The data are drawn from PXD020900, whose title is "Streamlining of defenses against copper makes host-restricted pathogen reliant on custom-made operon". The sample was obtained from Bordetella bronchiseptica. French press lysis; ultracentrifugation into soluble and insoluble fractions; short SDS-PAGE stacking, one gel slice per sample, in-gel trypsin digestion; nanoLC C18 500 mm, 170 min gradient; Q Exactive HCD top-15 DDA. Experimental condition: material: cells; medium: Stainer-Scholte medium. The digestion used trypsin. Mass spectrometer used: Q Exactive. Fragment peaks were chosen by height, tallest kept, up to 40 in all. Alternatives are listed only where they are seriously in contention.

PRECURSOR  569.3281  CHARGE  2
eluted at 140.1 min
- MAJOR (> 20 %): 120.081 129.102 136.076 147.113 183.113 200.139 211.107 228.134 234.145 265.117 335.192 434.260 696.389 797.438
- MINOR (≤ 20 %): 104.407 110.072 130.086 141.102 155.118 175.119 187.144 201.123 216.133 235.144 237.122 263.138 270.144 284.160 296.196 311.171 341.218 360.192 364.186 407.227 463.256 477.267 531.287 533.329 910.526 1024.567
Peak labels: 147.113: y1 +K | 234.145: y2 +S | 335.192: y3 +T | 434.260: y4 +V | 533.329: y5 +V | 696.389: y6 +Y | 797.438: y7 +T | 910.526: y8 +L | 1024.567: y9 +N | 228.134: b2 +LN | 341.218: b3 +L | 129.102: y1-H2O | 130.086: y1-NH3 | 216.133: y2-H2O | 211.107: b2-NH3 | 200.139: a2 | 183.113: int. VT-H2O | 201.123: int. VT | 235.144: int. YV-CO | 237.122: int. TY-CO | 263.138: int. YV | 265.117: int. TY | 364.186: int. TYV | 463.256: int. TYVV | 477.267: int. LTYV | 136.076: imm. Y
Best hit: LNLTYVVTSK
Est. probability: 99%
Modified residues: none
Chemical formula: C52H88N12O16
Calculated mass: 1136.6441 Da
Bonds covered: 9 of 9
Organism: Bordetella bronchiseptica
Precursor neutral mass: 1136.642 Da
Residues the ladder does not order: none